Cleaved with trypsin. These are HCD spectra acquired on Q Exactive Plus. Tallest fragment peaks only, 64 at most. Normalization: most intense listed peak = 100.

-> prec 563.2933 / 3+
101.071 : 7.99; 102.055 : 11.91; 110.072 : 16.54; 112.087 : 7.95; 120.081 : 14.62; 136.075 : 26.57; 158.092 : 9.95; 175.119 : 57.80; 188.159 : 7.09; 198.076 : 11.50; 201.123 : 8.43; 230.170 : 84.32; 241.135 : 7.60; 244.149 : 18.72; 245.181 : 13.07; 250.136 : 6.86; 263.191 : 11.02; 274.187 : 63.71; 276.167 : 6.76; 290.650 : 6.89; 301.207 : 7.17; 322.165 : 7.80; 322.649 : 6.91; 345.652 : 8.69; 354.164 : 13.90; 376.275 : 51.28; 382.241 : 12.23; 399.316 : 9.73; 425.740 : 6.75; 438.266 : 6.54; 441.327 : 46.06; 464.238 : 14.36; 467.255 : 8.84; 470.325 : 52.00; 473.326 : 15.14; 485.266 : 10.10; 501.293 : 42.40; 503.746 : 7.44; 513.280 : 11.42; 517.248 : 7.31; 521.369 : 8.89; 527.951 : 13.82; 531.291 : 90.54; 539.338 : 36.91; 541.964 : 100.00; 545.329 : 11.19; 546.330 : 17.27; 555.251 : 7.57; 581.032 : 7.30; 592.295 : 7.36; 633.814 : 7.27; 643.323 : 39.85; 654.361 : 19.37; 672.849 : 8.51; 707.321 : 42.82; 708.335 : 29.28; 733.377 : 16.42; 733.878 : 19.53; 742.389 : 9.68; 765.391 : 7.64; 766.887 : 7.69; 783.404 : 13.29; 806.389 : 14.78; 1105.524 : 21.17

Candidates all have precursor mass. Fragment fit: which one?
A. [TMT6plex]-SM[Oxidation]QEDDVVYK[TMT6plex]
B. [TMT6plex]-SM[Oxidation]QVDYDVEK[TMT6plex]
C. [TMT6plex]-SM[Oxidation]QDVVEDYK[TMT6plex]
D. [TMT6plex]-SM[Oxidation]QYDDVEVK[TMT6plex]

C fits best. b and y ions matched in the spectrum: 4 for A, 4 for B, 8 for C and 4 for D.

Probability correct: 90%
What each peak is: 101.071 [Q immonium], 102.055 [E immonium], 136.075 [Y immonium], 230.170 [intact tag], 376.275 [y(1)], 464.238 [b(2)], 539.338 [y(2)], 592.295 [b(3)], 643.323 [b(4)-64], 654.361 [y(3)], 707.321 [b(4)], 742.389 [b(5)-64], 765.391 [y(4)-18], 783.404 [y(4)], 806.389 [b(5)]